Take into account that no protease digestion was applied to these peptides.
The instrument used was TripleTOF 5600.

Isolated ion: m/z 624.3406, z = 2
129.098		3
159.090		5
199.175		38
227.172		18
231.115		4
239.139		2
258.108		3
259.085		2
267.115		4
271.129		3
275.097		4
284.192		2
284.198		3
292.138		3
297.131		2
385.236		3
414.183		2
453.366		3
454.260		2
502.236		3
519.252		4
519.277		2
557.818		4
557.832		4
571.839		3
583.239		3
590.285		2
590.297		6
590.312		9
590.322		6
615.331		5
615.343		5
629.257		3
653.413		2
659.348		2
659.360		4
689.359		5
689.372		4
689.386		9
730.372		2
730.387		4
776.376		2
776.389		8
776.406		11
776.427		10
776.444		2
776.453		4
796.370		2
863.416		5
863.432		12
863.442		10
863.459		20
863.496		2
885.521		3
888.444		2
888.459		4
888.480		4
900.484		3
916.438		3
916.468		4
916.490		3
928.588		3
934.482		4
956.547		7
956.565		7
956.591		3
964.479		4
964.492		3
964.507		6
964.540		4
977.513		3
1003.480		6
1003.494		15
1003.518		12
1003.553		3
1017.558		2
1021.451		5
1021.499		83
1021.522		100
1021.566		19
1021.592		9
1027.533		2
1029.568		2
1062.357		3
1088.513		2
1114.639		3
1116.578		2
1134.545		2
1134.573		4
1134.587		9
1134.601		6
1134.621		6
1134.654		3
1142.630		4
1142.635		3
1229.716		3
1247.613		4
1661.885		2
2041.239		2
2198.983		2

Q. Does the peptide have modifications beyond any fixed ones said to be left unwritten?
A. No, there is none to report.

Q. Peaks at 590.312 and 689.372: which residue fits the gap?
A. The gap comes to 99.060. The residue that fits is valine (V), residue mass 99.068.

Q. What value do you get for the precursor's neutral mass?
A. 1246.667 Da, from (m/z − 1.00728) × 2.

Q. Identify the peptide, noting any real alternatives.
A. IIGTSSVARAWS
Confidence: 99%

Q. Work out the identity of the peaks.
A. 292.138 [y2], 519.277 [y4], 590.312 [y5], 689.372 [y6], 776.406 [y7], 863.432 [y8], 964.479 [y9], 1021.499 [y10], 1134.587 [y11], 227.172 [b2], 284.198 [b3], 385.236 [b4], 885.521 [b9], 956.547 [b10], 1142.630 [b11], 502.236 [y4-17], 1003.494 [y10-18], 1116.578 [y11-18], 454.260 [b5-18], 199.175 [a2], 1114.639 [a11], 615.331 [parent-18^2], 159.090 [immonium W]

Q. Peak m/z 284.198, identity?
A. m/z 284.198 = b3; the first 3 residues (IIG), charge 1+.